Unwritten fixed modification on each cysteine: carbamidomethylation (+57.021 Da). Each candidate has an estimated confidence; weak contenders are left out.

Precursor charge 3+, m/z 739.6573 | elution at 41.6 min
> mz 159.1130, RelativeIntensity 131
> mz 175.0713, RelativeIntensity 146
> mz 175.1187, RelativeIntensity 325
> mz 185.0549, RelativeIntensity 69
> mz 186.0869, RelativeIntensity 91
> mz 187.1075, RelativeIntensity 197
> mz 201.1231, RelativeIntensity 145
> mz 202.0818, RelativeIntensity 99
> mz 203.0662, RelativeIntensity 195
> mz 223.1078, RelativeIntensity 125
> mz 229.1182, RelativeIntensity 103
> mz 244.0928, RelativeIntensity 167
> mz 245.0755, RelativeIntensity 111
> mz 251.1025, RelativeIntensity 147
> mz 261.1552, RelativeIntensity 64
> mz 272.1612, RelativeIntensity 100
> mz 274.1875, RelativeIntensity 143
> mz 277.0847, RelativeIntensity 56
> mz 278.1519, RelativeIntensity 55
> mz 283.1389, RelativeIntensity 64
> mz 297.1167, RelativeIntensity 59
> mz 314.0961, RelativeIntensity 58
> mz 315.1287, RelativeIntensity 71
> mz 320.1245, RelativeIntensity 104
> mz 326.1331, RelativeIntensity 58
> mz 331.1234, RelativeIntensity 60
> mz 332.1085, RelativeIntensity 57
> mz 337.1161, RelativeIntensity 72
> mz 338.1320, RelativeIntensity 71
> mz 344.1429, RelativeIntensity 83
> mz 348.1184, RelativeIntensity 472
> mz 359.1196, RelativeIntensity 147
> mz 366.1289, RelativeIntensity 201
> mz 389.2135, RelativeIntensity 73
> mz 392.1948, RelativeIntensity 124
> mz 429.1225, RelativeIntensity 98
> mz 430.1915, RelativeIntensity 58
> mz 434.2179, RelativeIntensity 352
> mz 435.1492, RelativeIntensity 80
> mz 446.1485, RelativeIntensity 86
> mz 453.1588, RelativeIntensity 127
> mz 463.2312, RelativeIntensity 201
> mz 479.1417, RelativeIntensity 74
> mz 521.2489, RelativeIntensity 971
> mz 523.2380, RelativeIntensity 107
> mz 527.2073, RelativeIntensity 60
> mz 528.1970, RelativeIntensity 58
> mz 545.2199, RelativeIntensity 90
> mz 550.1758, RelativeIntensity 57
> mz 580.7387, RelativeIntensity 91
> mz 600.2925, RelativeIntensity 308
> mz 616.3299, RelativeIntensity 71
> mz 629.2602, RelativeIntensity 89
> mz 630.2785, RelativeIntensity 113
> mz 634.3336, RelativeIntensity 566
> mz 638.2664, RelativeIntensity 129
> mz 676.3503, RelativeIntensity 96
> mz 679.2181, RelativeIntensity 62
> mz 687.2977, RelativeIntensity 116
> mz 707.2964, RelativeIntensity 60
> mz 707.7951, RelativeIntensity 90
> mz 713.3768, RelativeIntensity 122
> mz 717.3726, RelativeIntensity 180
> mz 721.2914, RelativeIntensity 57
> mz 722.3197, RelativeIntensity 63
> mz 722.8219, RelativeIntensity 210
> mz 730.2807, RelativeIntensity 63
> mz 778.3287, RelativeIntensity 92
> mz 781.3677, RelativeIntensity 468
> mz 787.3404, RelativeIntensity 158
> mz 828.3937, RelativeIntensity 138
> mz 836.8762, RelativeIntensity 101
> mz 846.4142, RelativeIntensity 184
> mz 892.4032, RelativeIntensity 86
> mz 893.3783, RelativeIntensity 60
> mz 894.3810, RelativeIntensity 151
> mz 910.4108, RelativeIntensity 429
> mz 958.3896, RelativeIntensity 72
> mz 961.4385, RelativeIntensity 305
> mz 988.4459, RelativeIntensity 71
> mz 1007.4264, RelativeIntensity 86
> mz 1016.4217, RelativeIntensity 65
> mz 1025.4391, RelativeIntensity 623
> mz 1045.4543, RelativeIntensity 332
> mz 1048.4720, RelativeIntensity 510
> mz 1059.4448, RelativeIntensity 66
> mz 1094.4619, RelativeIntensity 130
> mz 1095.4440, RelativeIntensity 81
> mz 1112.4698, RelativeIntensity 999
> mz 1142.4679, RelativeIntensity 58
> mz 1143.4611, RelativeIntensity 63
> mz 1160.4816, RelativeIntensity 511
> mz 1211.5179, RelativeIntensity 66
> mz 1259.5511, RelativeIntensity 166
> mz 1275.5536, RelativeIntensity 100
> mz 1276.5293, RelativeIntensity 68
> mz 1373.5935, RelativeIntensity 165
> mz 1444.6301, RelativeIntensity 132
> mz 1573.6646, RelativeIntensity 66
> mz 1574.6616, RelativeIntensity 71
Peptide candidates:
1. VSNEDVEANVDGCDIHANMK | high, 99%
PTMs: only the fixed ones; Chemical formula: C88H141N27O36S2; Monoisotopic mass: 2215.9474 Da; Mass error: +1.2 ppm; Cleavages seen: 17 of 19; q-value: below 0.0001; Precursor neutral mass: 2215.950 Da
Interpreted peaks: 278.1519: y_2, 392.1948: y_3, 463.2312: y_4, 600.2925: y_5, 713.3768: y_6, 828.3937: y_7, 988.4459: y_8, 1045.4543: y_9, 523.2380: y_9^2+, 1160.4816: y_10, 580.7387: y_10^2+, 1259.5511: y_11, 630.2785: y_11^2+, 1373.5935: y_12, 687.2977: y_12^2+, 1444.6301: y_13, 722.8219: y_13^2+, 1573.6646: y_14, 787.3404: y_14^2+, 836.8762: y_15^2+, 894.3810: y_16^2+, 1059.4448: y_19^2+, 187.1075: b_2, 430.1915: b_4, 545.2199: b_5, 1142.4679: y_10-H2O, 1143.4611: y_10-NH3, 778.3287: y_14-H2O^2+, 1007.4264: y_18-NH3^2+, 283.1389: b_3-H2O, 527.2073: b_5-H2O, 528.1970: b_5-NH3, 1211.5179: b_12-H2O, 159.1130: a_2, 297.1167: int EAN-H2O, 315.1287: int EAN, 326.1331: int EDV-H2O, 331.1234: int SNE, 344.1429: int EDV, 359.1196: int NED, 446.1485: int SNED, 1574.6616: y_14 13C
Likely also present: DSYSDEM[Oxidation]LSCVR [z=2] - 175.1187: y_1, 203.0662: b_2, 274.1875: y_2, 366.1289: b_3, 434.2179: y_3, 453.1588: b_4, 521.2489: y_4, 634.3336: y_5, 781.3677: y_6, 910.4108: y_7, 1025.4391: y_8, 1112.4698: y_9

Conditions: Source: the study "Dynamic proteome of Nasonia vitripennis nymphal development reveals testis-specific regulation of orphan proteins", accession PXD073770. Derived from Nasonia vitripennis. Digestion was done with trypsin. Spectrometer: Q Exactive HF.